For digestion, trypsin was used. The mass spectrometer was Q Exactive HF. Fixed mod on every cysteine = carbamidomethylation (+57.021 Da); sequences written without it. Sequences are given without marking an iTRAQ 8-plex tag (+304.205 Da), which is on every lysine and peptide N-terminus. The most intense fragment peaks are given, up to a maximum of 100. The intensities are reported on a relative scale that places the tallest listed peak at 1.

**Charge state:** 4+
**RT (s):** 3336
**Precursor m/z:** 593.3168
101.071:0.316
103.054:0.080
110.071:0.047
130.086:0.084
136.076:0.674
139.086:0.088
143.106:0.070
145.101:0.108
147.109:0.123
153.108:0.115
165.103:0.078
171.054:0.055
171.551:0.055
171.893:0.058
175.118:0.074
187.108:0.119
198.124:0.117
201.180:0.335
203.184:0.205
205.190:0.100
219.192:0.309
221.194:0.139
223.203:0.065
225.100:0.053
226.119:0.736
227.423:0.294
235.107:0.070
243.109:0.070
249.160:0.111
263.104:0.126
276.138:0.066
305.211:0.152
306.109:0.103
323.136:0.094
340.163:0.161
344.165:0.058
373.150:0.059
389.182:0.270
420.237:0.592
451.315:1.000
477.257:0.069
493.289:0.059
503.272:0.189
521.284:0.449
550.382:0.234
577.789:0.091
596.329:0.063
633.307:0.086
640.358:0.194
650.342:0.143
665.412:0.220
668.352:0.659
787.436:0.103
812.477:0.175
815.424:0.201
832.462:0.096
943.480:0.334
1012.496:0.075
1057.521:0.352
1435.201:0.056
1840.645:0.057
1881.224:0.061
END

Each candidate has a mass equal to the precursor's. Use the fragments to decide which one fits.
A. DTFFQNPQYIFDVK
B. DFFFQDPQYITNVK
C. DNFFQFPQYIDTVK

Choose A, DTFFQNPQYIFDVK. Matched b and y ion counts: 10 for A, 3 for B and 3 for C.

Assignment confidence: almost certain, 99%
Peak annotations: 451.315 -> y1, 550.382 -> y2, 665.412 -> y3, 812.477 -> y4, 420.237 -> b1, 521.284 -> b2, 668.352 -> b3, 815.424 -> b4, 943.480 -> b5, 1057.521 -> b6, 503.272 -> b2-H2O, 650.342 -> b3-H2O, 493.289 -> a2, 640.358 -> a3, 198.124 -> PQ-CO internal, 226.119 -> PQ internal, 243.109 -> QN internal, 389.182 -> PQY internal, 101.071 -> Q immonium, 136.076 -> Y immonium, 305.211 -> whole tag